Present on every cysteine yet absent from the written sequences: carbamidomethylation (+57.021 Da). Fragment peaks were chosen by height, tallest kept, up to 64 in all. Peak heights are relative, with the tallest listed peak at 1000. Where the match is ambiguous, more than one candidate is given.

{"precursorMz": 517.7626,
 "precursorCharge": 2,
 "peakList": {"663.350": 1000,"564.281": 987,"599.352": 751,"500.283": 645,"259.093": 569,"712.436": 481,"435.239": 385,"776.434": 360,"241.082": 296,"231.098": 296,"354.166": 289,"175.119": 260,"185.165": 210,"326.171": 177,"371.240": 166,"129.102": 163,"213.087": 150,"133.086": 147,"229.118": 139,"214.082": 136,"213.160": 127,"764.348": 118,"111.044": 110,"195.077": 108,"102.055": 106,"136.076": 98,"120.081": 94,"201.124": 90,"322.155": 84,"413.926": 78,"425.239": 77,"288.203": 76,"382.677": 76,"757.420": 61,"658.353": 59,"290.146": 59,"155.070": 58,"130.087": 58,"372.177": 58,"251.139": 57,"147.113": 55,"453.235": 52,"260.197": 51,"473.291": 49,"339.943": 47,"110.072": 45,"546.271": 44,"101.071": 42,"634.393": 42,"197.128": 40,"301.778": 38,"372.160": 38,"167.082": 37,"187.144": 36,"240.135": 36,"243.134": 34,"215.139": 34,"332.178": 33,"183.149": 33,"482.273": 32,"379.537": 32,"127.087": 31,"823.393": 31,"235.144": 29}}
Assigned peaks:
mz,ion
175.119,y1
322.155,y2
435.239,y3
564.281,y4
663.350,y5
332.178,y5(2+)
776.434,y6
259.093,b2
372.177,b3
371.240,y3-CH4SO
500.283,y4-CH4SO
546.271,y4-H2O
599.352,y5-CH4SO
712.436,y6-CH4SO
241.082,b2-H2O
354.166,b3-H2O
102.055,a1
231.098,a2
185.165,int(IV-CO)
201.124,int(VE-CO)
213.160,int(IV)
215.139,int(EI-CO)
229.118,int(VE)
243.134,int(EI)
Peptide call: EEIVELM(+15.99)R
P(correct): 99%
Runners-up: none
Modifications: oxidation on M7
Chemical formula: C43H75N11O16S
Matched intensity: 73%
Organism: Homo sapiens
Neutral mass: 1033.511 Da
Residues the ladder does not order: none

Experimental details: Species of origin: Homo sapiens. Experimental condition: strain: HEK293; material: cell lysate pull-down (bound fraction); extract: nanotrap immunoprecipitation. Proteolysis was carried out with trypsin. MS used: Q Exactive HF. These are deconvoluted peaks, so an ion of higher charge, the precursor included, can appear at its 1+ m/z.